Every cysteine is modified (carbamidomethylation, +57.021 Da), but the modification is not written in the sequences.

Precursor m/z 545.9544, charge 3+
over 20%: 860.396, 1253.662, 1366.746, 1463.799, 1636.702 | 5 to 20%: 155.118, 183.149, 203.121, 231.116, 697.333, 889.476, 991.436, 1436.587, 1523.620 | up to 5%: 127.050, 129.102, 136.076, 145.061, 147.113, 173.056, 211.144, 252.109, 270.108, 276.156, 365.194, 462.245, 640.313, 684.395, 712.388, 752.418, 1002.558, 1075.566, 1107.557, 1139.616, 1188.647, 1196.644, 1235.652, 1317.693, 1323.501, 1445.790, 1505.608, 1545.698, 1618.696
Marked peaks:
ion	m/z
y1	147.113
y2	276.156
y6	752.418
y7	889.476
y8	1002.558
y9	1139.616
y10	1196.644
y11	1253.662
y12	1366.746
y13	1463.799
b2	173.056
b3	270.108
y1-H2O	129.102
y11-H2O	1235.652
y13-H2O	1445.790
a2	145.061
internal PI-CO	183.149
internal PI	211.144
internal GGH	252.109
internal IGGH	365.194
internal PIGGH	462.245
immonium Y	136.076
Best match: GDPIGGHIHSYLLEK
P(correct): 0.99
PTMs: none | Elemental formula: C74H114N20O22 | Monoisotopic mass: 1634.8417 Da | From protein: Unconventional myosin-Ig (MYO1G, B0I1T2) | Residues: 174-188 | Protein's organism: Homo sapiens | Residues whose order the peaks leave open: G1-D2, S10-L13

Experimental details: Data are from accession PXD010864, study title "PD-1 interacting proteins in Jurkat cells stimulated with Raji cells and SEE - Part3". The specimen is from Homo sapiens. Sample conditions: strain: Jurkat T cells with Raji B cells; material: cell lysate; extract: Strep-Tactin affinity purification of PD-1 complexes. Proteins were digested with trypsin. The instrument was Orbitrap Fusion Lumos. Peaks come from MaxQuant's processed lists, in which most multiply charged fragments are given as 1+.